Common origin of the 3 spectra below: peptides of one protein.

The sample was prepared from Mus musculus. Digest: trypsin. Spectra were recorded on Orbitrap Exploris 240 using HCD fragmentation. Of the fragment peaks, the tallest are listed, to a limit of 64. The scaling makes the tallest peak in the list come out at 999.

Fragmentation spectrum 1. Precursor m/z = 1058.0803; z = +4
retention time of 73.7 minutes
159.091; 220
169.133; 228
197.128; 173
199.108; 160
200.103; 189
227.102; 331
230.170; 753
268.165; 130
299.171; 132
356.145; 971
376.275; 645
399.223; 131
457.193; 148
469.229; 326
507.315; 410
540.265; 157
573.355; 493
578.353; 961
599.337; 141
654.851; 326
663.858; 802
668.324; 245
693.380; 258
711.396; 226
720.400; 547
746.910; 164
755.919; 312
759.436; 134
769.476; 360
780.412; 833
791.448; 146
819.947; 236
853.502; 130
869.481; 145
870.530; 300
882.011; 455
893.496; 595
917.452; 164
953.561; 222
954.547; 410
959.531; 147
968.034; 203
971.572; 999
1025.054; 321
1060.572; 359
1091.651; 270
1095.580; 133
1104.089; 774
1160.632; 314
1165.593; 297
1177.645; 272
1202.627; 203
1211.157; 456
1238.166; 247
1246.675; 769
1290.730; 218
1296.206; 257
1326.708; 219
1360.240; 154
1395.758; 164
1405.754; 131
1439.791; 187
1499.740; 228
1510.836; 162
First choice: QSK(tmt)PVTTPEEIAQVATISANGDK(tmt)DIGNIISDAMK(tmt), probability 0.99
Fragment matches: {"internal PV-CO": 169.133, "internal PV": 197.128, "internal TP": 199.108, "internal AQ": 200.103, "internal PE": 227.102, "intact tag": 230.170, "internal AQV": 299.171, "internal PEE": 356.145, "y1": 376.275, "internal PVTT": 399.223, "internal TPEE": 457.193, "internal PEEI": 469.229, "y2": 507.315, "internal PEEIA": 540.265, "b3": 573.355, "y3": 578.353, "b9^2+": 599.337, "b10-H2O^2+": 654.851, "b10^2+": 663.858, "internal PEEIAQ": 668.324, "y4": 693.380, "b11-H2O^2+": 711.396, "b11^2+": 720.400, "b12-H2O^2+": 746.910, "b12^2+": 755.919, "b5": 769.476, "y5": 780.412, "b13^2+": 819.947, "b6-NH3": 853.502, "b14^2+": 869.481, "b6": 870.530, "y12^2+": 882.011, "y6": 893.496, "b7-H2O": 953.561, "b7-NH3": 954.547, "y14^2+": 968.034, "b7": 971.572, "y15^2+": 1025.054, "y16^2+": 1060.572, "y17-NH3^2+": 1095.580, "y17^2+": 1104.089, "y18^2+": 1160.632, "y9": 1177.645, "y19^2+": 1211.157, "y20-NH3^2+": 1238.166, "y20^2+": 1246.675, "y10": 1290.730, "y21^2+": 1296.206, "b10": 1326.708, "y22^2+": 1360.240, "y23^2+": 1395.758, "y11": 1405.754, "b11": 1439.791, "b12": 1510.836}

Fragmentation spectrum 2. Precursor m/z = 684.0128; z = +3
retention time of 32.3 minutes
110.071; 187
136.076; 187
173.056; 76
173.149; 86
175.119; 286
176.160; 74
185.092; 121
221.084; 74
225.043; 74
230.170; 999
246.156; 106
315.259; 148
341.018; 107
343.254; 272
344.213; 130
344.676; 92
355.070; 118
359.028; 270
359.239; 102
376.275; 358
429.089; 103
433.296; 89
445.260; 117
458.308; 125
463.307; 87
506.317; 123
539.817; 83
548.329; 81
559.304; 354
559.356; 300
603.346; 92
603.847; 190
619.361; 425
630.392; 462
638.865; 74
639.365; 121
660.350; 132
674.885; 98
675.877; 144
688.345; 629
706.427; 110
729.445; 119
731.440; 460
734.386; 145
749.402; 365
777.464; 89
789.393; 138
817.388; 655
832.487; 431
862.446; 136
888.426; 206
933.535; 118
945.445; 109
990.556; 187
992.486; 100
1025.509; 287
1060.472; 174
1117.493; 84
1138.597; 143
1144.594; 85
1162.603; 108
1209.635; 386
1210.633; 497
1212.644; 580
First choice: (tmt)-NTNEEAGDGTTTATVLAR, probability 0.99
Fragment matches: {"y1": 175.119, "intact tag": 230.170, "y2": 246.156, "b1": 344.213, "y3": 359.239, "b2": 445.260, "y4": 458.308, "b3": 559.304, "y5": 559.356, "y6": 630.392, "a4": 660.350, "b4": 688.345, "y7": 731.440, "a5": 789.393, "b5": 817.388, "y8": 832.487, "b6": 888.426, "y9": 933.535, "b7": 945.445, "y10": 990.556, "parent^2+": 1025.509, "b8": 1060.472, "b9": 1117.493, "y12-H2O": 1144.594, "y12": 1162.603}

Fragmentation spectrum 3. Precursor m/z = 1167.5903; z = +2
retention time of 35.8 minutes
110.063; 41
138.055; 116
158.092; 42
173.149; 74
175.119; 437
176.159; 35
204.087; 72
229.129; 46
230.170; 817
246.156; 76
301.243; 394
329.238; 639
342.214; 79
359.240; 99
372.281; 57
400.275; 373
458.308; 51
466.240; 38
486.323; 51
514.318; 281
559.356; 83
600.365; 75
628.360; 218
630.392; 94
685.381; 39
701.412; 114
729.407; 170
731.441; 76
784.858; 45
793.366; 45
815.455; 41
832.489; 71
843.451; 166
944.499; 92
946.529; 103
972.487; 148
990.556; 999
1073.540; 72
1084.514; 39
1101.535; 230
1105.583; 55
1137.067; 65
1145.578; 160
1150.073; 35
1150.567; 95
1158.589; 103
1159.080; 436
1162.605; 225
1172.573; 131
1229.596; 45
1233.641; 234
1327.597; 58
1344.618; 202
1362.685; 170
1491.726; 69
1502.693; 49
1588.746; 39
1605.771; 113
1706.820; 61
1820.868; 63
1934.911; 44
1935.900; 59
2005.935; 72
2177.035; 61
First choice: (tmt)-VANNTNEEAGDGTTTATVLAR, probability 0.99
Fragment matches: {"y1-NH3": 158.092, "y1": 175.119, "y2-NH3": 229.129, "intact tag": 230.170, "y2": 246.156, "a1": 301.243, "b1": 329.238, "y3-NH3": 342.214, "y3": 359.240, "a2": 372.281, "b2": 400.275, "y4": 458.308, "a3": 486.323, "b3": 514.318, "y5": 559.356, "a4": 600.365, "b4": 628.360, "y6": 630.392, "a5": 701.412, "b5": 729.407, "y7": 731.441, "y8-NH3": 815.455, "y8": 832.489, "b6": 843.451, "a7": 944.499, "b7": 972.487, "y10": 990.556, "a8": 1073.540, "b8-NH3": 1084.514, "b8": 1101.535, "y11": 1105.583, "y12-NH3": 1145.578, "parent-H2O^2+": 1158.589, "parent-NH3^2+": 1159.080, "y12": 1162.605, "b9": 1172.573, "b10": 1229.596, "y13": 1233.641, "b11-NH3": 1327.597, "b11": 1344.618, "y14": 1362.685, "y15": 1491.726, "b13": 1502.693, "y16-NH3": 1588.746, "y16": 1605.771, "y17": 1706.820, "y18": 1820.868, "y19": 1934.911, "y19 isotope": 1935.900, "y20": 2005.935}

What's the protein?
60 kDa heat shock protein, mitochondrial (Hspd1, P63038).

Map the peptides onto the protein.
VANNTNEEAGDGTTTATVLAR (101-121), NTNEEAGDGTTTATVLAR (104-121), QSKPVTTPEEIAQVATISANGDKDIGNIISDAMK (158-191).

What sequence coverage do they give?
covered=55; length=573 residues; coverage=10%